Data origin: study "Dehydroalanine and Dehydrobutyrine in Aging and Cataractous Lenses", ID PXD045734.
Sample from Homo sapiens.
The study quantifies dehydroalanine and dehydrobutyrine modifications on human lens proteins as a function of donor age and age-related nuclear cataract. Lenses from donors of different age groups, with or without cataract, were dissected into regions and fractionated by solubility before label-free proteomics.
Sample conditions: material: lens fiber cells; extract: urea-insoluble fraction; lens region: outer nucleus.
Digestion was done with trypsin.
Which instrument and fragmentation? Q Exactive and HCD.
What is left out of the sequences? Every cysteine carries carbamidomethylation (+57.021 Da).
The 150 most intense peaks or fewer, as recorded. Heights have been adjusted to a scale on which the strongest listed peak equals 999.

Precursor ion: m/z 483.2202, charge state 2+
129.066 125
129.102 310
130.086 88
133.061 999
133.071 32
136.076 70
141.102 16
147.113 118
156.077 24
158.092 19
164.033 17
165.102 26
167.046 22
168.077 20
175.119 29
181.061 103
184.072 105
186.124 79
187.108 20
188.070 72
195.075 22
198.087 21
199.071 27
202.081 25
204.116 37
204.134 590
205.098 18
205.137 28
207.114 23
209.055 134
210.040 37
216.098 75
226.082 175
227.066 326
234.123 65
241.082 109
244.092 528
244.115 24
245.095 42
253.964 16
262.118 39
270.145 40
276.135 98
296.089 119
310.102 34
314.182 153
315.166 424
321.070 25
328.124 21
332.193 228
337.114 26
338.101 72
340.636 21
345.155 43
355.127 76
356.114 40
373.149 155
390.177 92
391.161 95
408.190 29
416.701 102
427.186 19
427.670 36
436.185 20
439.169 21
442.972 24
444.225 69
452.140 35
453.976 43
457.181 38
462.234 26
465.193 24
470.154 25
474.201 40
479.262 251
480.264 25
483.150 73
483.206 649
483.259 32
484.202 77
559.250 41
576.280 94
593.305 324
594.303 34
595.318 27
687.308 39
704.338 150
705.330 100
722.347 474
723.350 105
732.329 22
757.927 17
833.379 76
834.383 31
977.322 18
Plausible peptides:
1. DQENFQGK: 0.99
PTMs: none
Elemental formula: C40H60N12O16
Calculated mass: 964.4250 Da
Error: +0.9 ppm
Cleavages seen: 6 of 7
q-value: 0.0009
Measured neutral mass: 964.426 Da
Stretches of unproven order: D1-Q2
Peak labels:
129.102 → y(1)-H2O
130.086 → y(1)-NH3
147.113 → y(1)
186.124 → y(2)-H2O
187.108 → y(2)-NH3
204.134 → y(2)
205.137 → y(2) isotope
216.098 → a(2)
226.082 → b(2)-H2O
227.066 → b(2)-NH3
234.123 → internal NF-CO
244.092 → b(2)
245.095 → b(2) isotope
262.118 → internal NF
276.135 → internal FQ
314.182 → y(3)-H2O
315.166 → y(3)-NH3
332.193 → y(3)
355.127 → b(3)-H2O
373.149 → internal ENF-H2O
390.177 → internal NFQ
391.161 → internal ENF
416.701 → y(7)-H2O 2+
462.234 → y(4)-NH3
470.154 → b(4)-NH3
479.262 → y(4)
480.264 → y(4) isotope
576.280 → y(5)-NH3
593.305 → y(5)
594.303 → y(5) isotope
704.338 → y(6)-H2O
722.347 → y(6)
723.350 → y(6) isotope
833.379 → y(7)-NH3
834.383 → y(7)-NH3 isotope